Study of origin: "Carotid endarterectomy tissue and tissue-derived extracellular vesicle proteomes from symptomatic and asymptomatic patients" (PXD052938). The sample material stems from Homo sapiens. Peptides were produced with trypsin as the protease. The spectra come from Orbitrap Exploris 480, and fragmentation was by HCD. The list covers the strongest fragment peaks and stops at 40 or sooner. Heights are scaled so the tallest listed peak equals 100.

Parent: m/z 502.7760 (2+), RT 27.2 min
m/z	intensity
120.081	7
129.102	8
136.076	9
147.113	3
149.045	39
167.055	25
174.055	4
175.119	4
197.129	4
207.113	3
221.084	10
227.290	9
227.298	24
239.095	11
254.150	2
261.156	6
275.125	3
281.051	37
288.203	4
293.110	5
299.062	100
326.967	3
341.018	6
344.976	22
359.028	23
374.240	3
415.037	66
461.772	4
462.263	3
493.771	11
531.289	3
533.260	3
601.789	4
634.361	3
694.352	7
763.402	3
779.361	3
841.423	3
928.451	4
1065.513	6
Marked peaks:
ion	m/z
y(1) +K	147.113
y(2) +N	261.156
y(3) +L	374.240
y(5) +M(ox)I	634.361
y(6) +E	763.402
y(1)-H2O	129.102
p-H2O^2	493.771
Candidate: QLEM(ox)ILNK (probable, 85%); or none of these (unlikely, 15%)
Modifications: oxidation on M4; Calculated mass: 1003.5372 Da; Precursor error: +0.2 ppm; Intensity explained: 8%; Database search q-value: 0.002; Neutral mass: 1003.537 Da; Order not fixed by the main ion series: Q1-L2, M4-I5